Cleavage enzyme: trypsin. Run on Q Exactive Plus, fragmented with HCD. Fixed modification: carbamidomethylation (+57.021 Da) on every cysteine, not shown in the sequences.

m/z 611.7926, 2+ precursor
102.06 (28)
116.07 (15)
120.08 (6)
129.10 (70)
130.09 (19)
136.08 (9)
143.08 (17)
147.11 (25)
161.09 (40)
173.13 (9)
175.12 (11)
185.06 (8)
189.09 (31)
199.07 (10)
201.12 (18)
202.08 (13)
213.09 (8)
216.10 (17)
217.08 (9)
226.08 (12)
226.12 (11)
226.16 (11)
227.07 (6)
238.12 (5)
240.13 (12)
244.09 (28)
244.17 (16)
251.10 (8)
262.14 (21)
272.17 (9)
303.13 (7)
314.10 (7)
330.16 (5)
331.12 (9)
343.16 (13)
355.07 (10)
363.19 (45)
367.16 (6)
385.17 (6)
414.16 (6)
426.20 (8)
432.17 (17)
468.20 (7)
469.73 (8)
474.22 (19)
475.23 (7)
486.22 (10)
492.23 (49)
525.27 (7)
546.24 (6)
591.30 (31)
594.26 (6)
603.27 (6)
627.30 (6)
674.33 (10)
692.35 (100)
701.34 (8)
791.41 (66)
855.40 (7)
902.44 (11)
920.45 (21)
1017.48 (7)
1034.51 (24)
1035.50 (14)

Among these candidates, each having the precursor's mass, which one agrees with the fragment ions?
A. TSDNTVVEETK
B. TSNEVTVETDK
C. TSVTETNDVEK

B - TSNEVTVETDK.

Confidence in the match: 99%
Ion assignments: 102.06 imm(E), 129.10 y1-H2O, 130.09 y1-NH3, 147.11 y1, 161.09 a2, 173.13 VT-CO internal, 189.09 b2, 199.07 TD-H2O internal, 201.12 VT internal, 202.08 SN internal, 216.10 NE-CO internal, 217.08 TD internal, 226.08 NE-H2O internal, 244.09 NE internal, 262.14 y2, 303.13 b3, 330.16 EVT internal, 331.12 SNE internal, 343.16 NEV internal, 363.19 y3, 414.16 b4-H2O, 432.17 b4, 474.22 y4-H2O, 492.23 y4, 591.30 y5, 674.33 y6-H2O, 692.35 y6, 791.41 y7, 902.44 y8-H2O, 920.45 y8, 1034.51 y9